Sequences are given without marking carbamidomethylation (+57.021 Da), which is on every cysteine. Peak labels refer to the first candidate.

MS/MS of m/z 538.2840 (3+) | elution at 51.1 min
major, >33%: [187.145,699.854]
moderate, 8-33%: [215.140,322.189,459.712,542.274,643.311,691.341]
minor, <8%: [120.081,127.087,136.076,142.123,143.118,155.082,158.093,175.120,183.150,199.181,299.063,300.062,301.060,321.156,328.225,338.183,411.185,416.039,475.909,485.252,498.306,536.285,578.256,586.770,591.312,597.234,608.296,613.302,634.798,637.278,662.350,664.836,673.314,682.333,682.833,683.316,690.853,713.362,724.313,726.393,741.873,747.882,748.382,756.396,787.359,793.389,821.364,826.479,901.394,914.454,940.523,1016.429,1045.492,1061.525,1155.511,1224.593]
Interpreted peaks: 699.854 y11^2+ | 187.145 a2 | 542.274 y4 | 643.311 y10^2+ | 215.140 b2 | 691.341 y11-NH3^2+ | 175.120 y1 | 940.523 b8 | 756.396 y12^2+ | 673.314 y5 | 634.798 y10-NH3^2+ | 586.770 y9^2+ | 321.156 y2-NH3 | 136.076 Imm-Y | 1016.429 y8 | 901.394 y7 | 338.183 y2 | 120.081 Imm-F | 485.252 y3 | 498.306 int. LLRD | 578.256 y9-NH3^2+ | 826.479 b7 | 158.093 y1-NH3 | 1155.511 y9-NH3 | 536.285 b9^2+ | 748.382 y12-NH3^2+ isotope | 747.882 y12-NH3^2+ | 787.359 y6 | 690.853 y11-H2O^2+ | 328.225 b3
Putative IDs: {"TLLLRDNNMGFYR": "99%"}
Elemental formula: C71H113N21O20S; Calculated mass: 1611.8191 Da; Precursor mass error: +6.8 ppm; Bond coverage: 12 of 12

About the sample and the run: In terms of species, the sample is from Homo sapiens. Enzyme used for proteolysis: trypsin. Precursor fragmentation: HCD.